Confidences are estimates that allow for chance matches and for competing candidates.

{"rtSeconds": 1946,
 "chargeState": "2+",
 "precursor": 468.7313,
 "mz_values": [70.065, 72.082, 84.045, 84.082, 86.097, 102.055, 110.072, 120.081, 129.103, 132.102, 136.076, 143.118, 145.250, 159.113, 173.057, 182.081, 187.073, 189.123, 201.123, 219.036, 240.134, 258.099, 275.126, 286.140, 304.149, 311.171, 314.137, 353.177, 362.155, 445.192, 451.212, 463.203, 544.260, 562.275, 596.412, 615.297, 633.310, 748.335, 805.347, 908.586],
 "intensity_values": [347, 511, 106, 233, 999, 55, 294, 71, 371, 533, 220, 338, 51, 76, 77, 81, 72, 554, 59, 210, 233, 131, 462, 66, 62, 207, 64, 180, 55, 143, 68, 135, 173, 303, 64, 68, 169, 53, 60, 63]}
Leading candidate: HHSTVADGL
Confidence: 0.99
Molecular formula: C39H61N13O14 | Precursor error: +2.1 ppm | Explained intensity: 60% | Neutral mass: 935.448 Da
Labelled peaks: 132.102 y1 | 189.123 y2 | 304.149 y3 | 275.126 b2 | 362.155 b3 | 463.203 b4 | 562.275 b5 | 633.310 b6 | 748.335 b7 | 805.347 b8 | 286.140 y3-H2O | 445.192 b4-H2O | 544.260 b5-H2O | 615.297 b6-H2O | 173.057 internal DG | 201.123 internal TV | 72.082 V immonium | 86.097 L/I immonium | 110.072 H immonium

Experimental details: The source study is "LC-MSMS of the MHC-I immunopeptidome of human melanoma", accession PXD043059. Sample organism: Homo sapiens. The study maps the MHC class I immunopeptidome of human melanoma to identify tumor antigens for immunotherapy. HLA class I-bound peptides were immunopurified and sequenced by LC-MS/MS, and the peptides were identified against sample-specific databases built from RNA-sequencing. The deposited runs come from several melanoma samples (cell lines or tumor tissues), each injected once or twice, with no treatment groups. The sample: extract: MHC class I immunoprecipitated peptides. No protease digestion was performed before the peptides were measured. Instrument = orbitrap.